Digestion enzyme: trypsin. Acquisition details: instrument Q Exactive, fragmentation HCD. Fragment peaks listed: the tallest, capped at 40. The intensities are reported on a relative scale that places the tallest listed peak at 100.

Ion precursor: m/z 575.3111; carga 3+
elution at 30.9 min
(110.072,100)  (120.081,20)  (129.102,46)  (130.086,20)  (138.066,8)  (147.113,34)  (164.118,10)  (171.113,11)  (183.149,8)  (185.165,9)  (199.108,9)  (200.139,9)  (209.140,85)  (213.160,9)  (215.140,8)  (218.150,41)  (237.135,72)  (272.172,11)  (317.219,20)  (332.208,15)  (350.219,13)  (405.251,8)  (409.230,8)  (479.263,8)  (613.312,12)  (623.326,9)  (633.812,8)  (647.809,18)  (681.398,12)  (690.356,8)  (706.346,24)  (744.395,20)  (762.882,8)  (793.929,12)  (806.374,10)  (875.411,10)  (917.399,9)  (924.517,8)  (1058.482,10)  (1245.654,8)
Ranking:
* HVIESSFDKNHIVAK (99%)
Molecular formula: C77H122N22O23 | Theoretical neutral mass: 1722.9053 Da | Share of listed intensity explained: 79% | Bond coverage: 11 of 14 | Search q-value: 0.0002 | Neutral mass: 1722.911 Da
Labelled peaks:
110.072  immonium H
120.081  immonium F
129.102  y1-H2O+
130.086  y1-NH3+
147.113  y1+
171.113  int. VA
185.165  int. VI-CO
200.139  y2-H2O+
209.140  a2+
213.160  int. VI
218.150  y2+
237.135  b2+
317.219  y3+
332.208  b3-H2O+
350.219  b3+
405.251  y7++
479.263  b4+
623.326  y11++
647.809  b11++
681.398  y6+
744.395  y13++
793.929  y14++
924.517  y8+
1245.654  y11+